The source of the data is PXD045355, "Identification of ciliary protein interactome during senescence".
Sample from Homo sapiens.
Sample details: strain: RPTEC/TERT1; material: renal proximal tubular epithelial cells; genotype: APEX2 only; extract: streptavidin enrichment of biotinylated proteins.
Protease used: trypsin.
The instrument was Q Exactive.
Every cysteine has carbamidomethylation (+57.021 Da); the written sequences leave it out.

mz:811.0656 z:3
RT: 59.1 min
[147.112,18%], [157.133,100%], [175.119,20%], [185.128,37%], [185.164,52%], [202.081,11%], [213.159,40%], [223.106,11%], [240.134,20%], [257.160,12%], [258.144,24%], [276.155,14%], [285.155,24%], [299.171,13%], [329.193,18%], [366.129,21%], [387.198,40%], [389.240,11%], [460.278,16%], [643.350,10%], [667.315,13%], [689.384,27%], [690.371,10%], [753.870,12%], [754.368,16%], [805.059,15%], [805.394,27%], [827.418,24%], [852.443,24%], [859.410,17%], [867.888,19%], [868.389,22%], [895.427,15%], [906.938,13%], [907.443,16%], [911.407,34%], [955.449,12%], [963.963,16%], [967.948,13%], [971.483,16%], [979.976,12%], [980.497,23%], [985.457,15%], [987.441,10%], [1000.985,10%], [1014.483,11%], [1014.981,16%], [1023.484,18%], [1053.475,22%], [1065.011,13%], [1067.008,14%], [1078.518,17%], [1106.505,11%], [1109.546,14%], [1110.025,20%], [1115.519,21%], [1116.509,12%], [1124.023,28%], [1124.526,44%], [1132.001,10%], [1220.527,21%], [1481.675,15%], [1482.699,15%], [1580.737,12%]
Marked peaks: y1 +K at 147.112, y2 +E at 276.155, y3 +L at 389.240, y4 +A at 460.278, y6 +TQ at 689.384, y7 +Y at 852.443, y8 +Q at 980.497, y9 +E at 1109.546, y12 +ENE at 1481.675, y13 +V at 1580.737, y14^2+ +H at 859.410, y17^2+ +GLA at 979.976, y18^2+ +S at 1023.484, y19^2+ +S at 1067.008, y20^2+ +N at 1124.023, b2 +AI at 185.128, b3 +N at 299.171, b7 at 643.350, b20^2+ at 1078.518, y2-H2O at 258.144, y18-H2O^2+ at 1014.483, y18-NH3^2+ at 1014.981, y20-NH3^2+ at 1115.519, a2 at 157.133, precursor-H2O^3+ at 805.059, precursor-NH3^3+ at 805.394, NS internal at 202.081, y20^2+ M+1 at 1124.526
What it could be:
1) AINSSGLAHVENEEQYTQALEK, firm, 99%
PTMs: none
Calculated mass: 2430.1663 Da
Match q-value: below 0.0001
Organism: Homo sapiens